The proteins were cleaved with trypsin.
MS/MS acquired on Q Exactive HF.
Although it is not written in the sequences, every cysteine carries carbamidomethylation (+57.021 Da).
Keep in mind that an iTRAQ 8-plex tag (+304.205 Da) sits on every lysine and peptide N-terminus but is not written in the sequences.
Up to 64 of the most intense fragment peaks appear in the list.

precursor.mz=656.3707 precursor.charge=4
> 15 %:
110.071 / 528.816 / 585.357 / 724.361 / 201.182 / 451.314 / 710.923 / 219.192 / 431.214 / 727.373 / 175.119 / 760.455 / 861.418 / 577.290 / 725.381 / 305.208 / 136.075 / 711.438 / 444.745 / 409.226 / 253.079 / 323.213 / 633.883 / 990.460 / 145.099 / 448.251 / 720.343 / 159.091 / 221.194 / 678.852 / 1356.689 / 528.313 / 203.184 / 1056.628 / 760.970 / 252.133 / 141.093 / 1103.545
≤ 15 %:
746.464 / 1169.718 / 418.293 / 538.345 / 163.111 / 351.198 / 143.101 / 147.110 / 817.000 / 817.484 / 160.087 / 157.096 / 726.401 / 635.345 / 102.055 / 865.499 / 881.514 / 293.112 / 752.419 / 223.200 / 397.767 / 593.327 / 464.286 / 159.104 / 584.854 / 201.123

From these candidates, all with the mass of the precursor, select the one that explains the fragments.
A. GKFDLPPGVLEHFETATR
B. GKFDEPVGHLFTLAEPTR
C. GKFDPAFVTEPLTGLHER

Choice A (GKFDLPPGVLEHFETATR). Ion matches (b and y): 21 for A, 4 for B and 4 for C.

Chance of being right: 99%
Labelled peaks: 175.12 -> y1 | 448.25 -> y4 | 577.29 -> y5 | 724.36 -> y6 | 861.42 -> y7 | 431.21 -> y7++ | 990.46 -> y8 | 1103.55 -> y9 | 1356.69 -> y12 | 678.85 -> y12++ | 727.37 -> y13++ | 397.77 -> b2++ | 1056.63 -> b4 | 528.82 -> b4++ | 1169.72 -> b5 | 585.36 -> b5++ | 633.88 -> b6++ | 710.92 -> b8++ | 760.46 -> b9++ | 817.00 -> b10++ | 881.51 -> b11++ | 157.10 -> internal GV | 252.13 -> internal PPG | 464.29 -> internal PPGVL | 593.33 -> internal PPGVLE | 102.06 -> imm E | 110.07 -> imm H